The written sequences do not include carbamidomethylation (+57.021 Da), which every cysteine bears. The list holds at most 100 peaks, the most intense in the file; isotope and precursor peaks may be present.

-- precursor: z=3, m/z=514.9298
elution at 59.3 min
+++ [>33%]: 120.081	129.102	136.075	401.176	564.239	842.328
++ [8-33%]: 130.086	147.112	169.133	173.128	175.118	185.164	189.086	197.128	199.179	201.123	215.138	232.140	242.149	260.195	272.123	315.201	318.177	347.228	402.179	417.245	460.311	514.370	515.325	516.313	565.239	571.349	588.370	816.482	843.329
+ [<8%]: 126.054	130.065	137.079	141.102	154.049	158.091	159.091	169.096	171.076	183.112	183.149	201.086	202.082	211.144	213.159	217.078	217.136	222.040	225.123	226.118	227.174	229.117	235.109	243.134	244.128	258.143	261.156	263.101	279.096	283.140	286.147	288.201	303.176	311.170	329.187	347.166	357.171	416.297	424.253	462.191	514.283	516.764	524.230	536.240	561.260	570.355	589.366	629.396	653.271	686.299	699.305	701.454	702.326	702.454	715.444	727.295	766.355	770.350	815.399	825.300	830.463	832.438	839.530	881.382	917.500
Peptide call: REDYYDIQLSIK
P(correct): 0.99
Mods: none; Molecular formula: C69H107N17O23; Monoisotopic mass: 1541.7726 Da; Precursor error: -3.2 ppm; Cleavages seen: 10 of 11; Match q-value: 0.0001; Precursor neutral mass: 1541.768 Da; Residues whose order the peaks leave open: R1-E2
Peak labels: 147.11 [y1] | 260.20 [y2] | 347.23 [y3] | 460.31 [y4] | 588.37 [y5] | 701.45 [y6] | 816.48 [y7] | 286.15 [b2] | 401.18 [b3] | 564.24 [b4] | 727.30 [b5] | 842.33 [b6] | 129.10 [y1-18] | 130.09 [y1-17] | 570.36 [y5-18] | 571.35 [y5-17] | 825.30 [b6-17] | 699.31 [a5] | 173.13 [int LS-28] | 183.11 [int LS-18] | 201.12 [int LS] | 229.12 [int DI] | 242.15 [int IQ] | 279.10 [int DY] | 136.08 [immonium Y] | 137.08 [immonium Y iso1] | 402.18 [b3 iso1] | 565.24 [b4 iso1] | 702.45 [y6 iso1] | 843.33 [b6 iso1]
Another precursor seems to contribute: SEEDKIPLLVVGNK, charge 3, m/z 514.29; its peaks: 261.16 [y2] | 318.18 [y3] | 417.25 [y4] | 516.31 [y5] | 629.40 [y6] | 702.33 [b6] | 839.53 [y8]

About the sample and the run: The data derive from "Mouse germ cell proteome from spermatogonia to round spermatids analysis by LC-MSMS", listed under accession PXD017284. The material is from Mus musculus. Conditions of this sample: material: male germ cells; fraction: fraction 2. Peptides were produced with trypsin as the protease. Data were collected with HCD fragmentation on Q Exactive HF.